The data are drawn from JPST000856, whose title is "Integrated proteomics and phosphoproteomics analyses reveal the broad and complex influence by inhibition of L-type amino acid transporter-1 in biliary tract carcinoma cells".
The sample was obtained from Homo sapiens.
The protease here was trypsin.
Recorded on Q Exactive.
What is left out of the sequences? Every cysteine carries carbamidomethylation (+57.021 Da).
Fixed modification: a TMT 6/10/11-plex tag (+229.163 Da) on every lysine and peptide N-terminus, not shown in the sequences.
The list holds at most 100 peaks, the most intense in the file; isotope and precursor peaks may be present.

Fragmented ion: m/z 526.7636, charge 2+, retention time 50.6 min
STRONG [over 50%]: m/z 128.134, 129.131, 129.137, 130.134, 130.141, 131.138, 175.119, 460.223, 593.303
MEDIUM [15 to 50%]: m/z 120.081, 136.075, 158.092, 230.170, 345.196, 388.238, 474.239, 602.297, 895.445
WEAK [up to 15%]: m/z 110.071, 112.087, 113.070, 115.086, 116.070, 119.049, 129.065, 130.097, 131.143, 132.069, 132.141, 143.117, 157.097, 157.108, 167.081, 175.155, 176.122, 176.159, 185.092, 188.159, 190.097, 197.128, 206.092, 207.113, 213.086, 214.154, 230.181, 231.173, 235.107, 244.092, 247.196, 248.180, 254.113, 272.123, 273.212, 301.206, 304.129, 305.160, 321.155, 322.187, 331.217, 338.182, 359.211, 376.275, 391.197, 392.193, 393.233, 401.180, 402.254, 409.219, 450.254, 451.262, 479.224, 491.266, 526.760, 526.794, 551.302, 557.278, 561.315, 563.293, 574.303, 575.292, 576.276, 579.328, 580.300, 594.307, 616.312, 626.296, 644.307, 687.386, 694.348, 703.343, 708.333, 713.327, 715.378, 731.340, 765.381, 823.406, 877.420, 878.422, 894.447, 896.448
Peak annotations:
mz,ion
175.119,y1
322.187,y2
409.219,y3
593.303,y5
708.333,y6
345.196,b1
460.223,b2
557.278,b3
644.307,b4
731.340,b5
157.108,y1-H2O
158.092,y1-NH3
305.160,y2-NH3
392.193,y3-NH3
479.224,y4-NH3
575.292,y5-H2O
576.276,y5-NH3
626.296,b4-H2O
713.327,b5-H2O
616.312,a4
703.343,a5
526.760,precursor++
157.097,PS-CO internal
167.081,PS-H2O internal
185.092,PS internal
207.113,SF-CO internal
213.086,DP internal
235.107,SF internal
254.113,PSS-H2O internal
272.123,PSS internal
112.087,imm(R-NH3)
120.081,imm(F)
230.170,cleaved tag
128.134,tag reporter
129.131,tag reporter
129.137,tag reporter
130.134,tag reporter
130.141,tag reporter
131.138,tag reporter
131.143,tag reporter
132.141,tag reporter isotope
176.122,y1 isotope
231.173,cleaved tag isotope
594.307,y5 isotope
Assignment: DDPSSFR
Estimated probability: 0.99
Modifications: only the fixed ones; Calculated mass: 1051.5137 Da; Precursor error: -1.0 ppm; Share of listed intensity explained: 75%; Bond coverage: 6 of 6; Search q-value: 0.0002; Protein match: Protein transport protein Sec23A (SEC23A, Q15436); Protein positions: 563-569; Species: Homo sapiens; Neutral mass: 1051.513 Da; Residues whose order the peaks leave open: none